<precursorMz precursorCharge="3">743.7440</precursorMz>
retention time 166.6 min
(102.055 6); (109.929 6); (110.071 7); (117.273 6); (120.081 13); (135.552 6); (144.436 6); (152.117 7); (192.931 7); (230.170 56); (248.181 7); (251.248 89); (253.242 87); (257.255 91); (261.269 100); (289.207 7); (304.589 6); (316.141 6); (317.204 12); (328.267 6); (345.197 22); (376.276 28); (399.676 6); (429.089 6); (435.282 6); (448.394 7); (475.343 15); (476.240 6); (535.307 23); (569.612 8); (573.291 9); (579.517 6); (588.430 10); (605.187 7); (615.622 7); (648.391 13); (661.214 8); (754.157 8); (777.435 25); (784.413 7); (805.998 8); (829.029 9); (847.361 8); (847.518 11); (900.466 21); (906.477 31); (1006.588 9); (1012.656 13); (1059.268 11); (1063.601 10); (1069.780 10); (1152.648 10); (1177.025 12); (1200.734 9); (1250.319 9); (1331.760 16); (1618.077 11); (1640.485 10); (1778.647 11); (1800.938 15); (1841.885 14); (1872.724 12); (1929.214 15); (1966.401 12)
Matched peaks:
- immonium E, 102.06
- immonium F, 120.08
- cleaved tag, 230.17
- a1, 289.21
- b1, 317.20
- y1, 376.28
- y2, 475.34
- b3, 535.31
- b4, 648.39
- b5, 777.44
- y5, 847.52
- b6, 906.48
- y7, 1063.60
Putative peptide: (tmt)-SFAIEELFTDRSEVK(tmt) [very high]
Chemical formula: C95[13C]8H163N21[15N]2O31; Monoisotopic mass: 2228.2094 Da; Precursor mass error: +0.3 ppm; Share of listed intensity explained: 24%; Organism: Mytilus galloprovincialis
Probably mixed in: (tmt)-DMPIVDLVK(tmt), charge 2, m/z 744.45; its peaks: b2 476.24, b3 573.29, y3 588.43, b6 900.47, y7 1012.66

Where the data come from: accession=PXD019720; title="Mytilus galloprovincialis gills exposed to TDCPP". Derived from Mytilus galloprovincialis. Enzyme: trypsin. The mass spectrometer used for acquisition was LTQ Orbitrap Elite.